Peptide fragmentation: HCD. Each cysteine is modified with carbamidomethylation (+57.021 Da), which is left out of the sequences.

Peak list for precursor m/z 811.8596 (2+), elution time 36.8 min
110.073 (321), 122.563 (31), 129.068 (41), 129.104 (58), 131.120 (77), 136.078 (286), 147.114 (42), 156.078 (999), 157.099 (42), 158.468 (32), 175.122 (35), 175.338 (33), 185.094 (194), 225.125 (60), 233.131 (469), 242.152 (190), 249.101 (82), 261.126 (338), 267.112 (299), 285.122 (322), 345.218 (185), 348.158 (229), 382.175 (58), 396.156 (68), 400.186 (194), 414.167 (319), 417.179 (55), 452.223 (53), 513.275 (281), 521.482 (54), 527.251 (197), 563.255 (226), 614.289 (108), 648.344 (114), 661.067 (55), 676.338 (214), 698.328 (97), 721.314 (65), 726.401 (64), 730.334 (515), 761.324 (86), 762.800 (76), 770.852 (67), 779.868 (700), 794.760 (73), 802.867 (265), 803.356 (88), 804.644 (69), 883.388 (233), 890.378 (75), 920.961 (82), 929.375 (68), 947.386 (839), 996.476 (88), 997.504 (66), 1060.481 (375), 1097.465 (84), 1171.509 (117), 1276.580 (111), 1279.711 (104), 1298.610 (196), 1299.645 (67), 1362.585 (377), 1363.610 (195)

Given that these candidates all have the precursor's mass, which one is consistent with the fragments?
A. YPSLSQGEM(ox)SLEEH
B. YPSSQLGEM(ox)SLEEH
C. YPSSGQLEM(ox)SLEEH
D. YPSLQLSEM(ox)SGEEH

Pick B, YPSSQLGEM(ox)SLEEH. Matches among the b and y ions: 12 for A, 14 for B, 10 for C and 7 for D.

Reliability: 99%
Peak labels: 110.07: imm. H | 136.08: imm. Y | 156.08: y1 | 157.10: int PS-CO | 185.09: int PS | 233.13: a2 | 242.15: int QL | 261.13: b2 | 267.11: y2-H2O | 285.12: y2 | 348.16: b3 | 396.16: y3-H2O | 400.19: int PSSQ | 414.17: y3 | 417.18: b4-H2O | 513.28: int PSSQL | 527.25: y4 | 563.26: b5 | 614.29: y5 | 648.34: a6 | 676.34: b6 | 698.33: y13-CH4SO++ | 721.31: y13-H2O++ | 730.33: y13++ | 761.32: y6 | 779.87: parent-CH4SO++ | 802.87: parent-H2O++ | 803.36: parent-NH3++ | 883.39: y8-CH4SO | 890.38: y7 | 929.38: y8-H2O | 947.39: y8 | 996.48: y9-CH4SO | 1060.48: y9 | 1171.51: y10-NH3 | 1362.59: y12